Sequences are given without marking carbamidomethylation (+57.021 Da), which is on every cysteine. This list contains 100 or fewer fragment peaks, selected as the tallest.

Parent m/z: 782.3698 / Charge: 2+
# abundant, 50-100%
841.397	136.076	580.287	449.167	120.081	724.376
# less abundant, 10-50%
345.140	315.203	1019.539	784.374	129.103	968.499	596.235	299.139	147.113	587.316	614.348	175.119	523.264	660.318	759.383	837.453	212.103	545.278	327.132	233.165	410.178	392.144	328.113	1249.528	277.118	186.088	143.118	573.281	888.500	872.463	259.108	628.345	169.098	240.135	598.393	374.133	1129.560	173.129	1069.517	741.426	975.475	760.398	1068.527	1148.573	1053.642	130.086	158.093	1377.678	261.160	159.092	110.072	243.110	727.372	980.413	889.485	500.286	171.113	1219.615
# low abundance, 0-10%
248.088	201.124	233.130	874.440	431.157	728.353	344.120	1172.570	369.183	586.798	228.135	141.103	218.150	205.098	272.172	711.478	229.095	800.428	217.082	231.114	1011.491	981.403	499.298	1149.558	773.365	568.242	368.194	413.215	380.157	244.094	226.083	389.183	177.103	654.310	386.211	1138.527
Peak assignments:
| m/z | ion |
|---|---|
| 147.113 | y1 +K |
| 218.150 | y2 +A |
| 315.203 | y3 +P |
| 500.286 | y5 +GQ |
| 587.316 | y6 +S |
| 724.376 | y7 +H |
| 837.453 | y8 +I |
| 968.499 | y9 +M |
| 586.798 | y11++ +GF |
| 277.118 | b2 +[+27.9949]-FT |
| 392.144 | b3 +D |
| 449.167 | b4 +G |
| 596.235 | b5 +F |
| 1249.528 | b11 |
| 129.103 | y1-H2O |
| 130.086 | y1-NH3 |
| 201.124 | y2-NH3 |
| 259.108 | b2-H2O |
| 374.133 | b3-H2O |
| 431.157 | b4-H2O |
| 568.242 | a5 |
| 773.365 | precursor-H2O++ |
| 410.178 | internal-HSGQ |
| 110.072 | imm(H) |
| 120.081 | imm(F) |
Suggested sequence: [+27.9949]-FTDGFMIHSGQPAK
Estimated confidence: 0.75
Could also be: FT[+27.9949]DGFMIHSGQPAK (confidence 0.10)
Neutral mass: 1562.725 Da

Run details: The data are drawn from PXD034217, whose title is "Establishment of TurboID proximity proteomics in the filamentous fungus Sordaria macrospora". Origin (species): Sordaria macrospora. Conditions of this sample: material: mycelium; medium: Sordaria Westergaard's medium with 50 nM biotin and 40 mg/L arginine; time: 4 days growth; treatment: biotin boost 10 µM, 30 min; extract: biotin affinity purification (Strep-Tactin). The enzyme used for digestion was trypsin. MS/MS acquired on Q Exactive HF. Fragment m/z values are singly charged equivalents where a charge could be assigned, and as recorded otherwise.